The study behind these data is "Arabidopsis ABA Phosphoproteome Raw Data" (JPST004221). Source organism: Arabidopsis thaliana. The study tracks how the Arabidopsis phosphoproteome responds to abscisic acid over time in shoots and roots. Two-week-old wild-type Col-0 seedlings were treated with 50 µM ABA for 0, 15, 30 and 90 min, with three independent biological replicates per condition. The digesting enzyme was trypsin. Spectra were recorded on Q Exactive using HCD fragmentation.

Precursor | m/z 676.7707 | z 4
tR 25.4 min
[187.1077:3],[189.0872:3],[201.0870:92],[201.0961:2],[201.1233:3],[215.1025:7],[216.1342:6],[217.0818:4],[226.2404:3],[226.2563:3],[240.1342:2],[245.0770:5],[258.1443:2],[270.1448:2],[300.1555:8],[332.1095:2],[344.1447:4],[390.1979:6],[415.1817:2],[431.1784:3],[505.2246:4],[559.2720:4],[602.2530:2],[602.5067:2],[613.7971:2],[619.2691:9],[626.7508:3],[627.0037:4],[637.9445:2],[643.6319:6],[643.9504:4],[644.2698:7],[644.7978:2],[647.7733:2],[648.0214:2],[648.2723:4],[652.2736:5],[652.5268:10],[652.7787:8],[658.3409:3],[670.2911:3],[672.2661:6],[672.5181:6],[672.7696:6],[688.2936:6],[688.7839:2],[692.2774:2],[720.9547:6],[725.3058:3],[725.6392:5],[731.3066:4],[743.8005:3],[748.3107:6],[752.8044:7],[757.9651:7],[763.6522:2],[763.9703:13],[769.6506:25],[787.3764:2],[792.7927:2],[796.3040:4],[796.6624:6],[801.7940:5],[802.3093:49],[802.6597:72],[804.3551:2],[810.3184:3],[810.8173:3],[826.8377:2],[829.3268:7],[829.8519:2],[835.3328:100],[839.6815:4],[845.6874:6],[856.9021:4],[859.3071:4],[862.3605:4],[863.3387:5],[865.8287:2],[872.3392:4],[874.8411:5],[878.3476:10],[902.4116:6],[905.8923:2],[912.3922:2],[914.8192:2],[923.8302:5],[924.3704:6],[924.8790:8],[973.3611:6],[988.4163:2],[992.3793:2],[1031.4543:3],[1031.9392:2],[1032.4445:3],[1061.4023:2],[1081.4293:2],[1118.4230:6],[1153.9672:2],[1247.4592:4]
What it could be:
#1 AEVDESKVEDEKEGS(+79.97)EDENDNEK - near certain
Formula: C103H163N28O55P; Precursor mass error: -0.7 ppm; Observed mass: 2703.054 Da; Residues the ladder does not order: S6-K7, E11-S15, N21-K23
Marked peaks:
835.3328,y21 3+
201.0870,b2
802.3093,y20 3+
763.9703,y19 3+
652.5268,parent-H3PO4 4+ iso1
878.3476,y22 3+
619.2691,y5
300.1555,b3
652.7787,parent-H3PO4 4+ iso2
924.8790,y16-H3PO4 2+ iso1
752.8044,y13-H3PO4 2+
215.1025,int VD
748.3107,y6
973.3611,y16 2+
1118.4230,y10-H3PO4
216.1342,int SK
672.7696,parent-NH3 4+ iso1
672.2661,parent-H2O 4+
924.3704,y16-H3PO4 2+
390.1979,y3
720.9547,y18 3+
672.5181,parent-NH3 4+
874.8411,y15-H3PO4 2+
863.3387,y7
801.7940,y13 2+
652.2736,parent-H3PO4 4+
245.0770,int DE
923.8302,y15 2+
1247.4592,y11-H3PO4
859.3071,y14 2+
217.0818,int ES
627.0037,y21 4+ iso1
344.1447,int EVD
505.2246,y4
626.7508,y21 4+
1032.4445,y18-H3PO4 2+ iso1
189.0872,int ES-CO
187.1077,int VD-CO
431.1784,int VDES
914.8192,y15-H2O 2+
992.3793,y8
1153.9672,y20-H3PO4 2+
258.1443,y2-H2O
415.1817,b4
332.1095,int DES
792.7927,y13-H2O 2+
1031.9392,y18-H3PO4 2+
988.4163,y17-H3PO4 2+
1061.4023,y9-H3PO4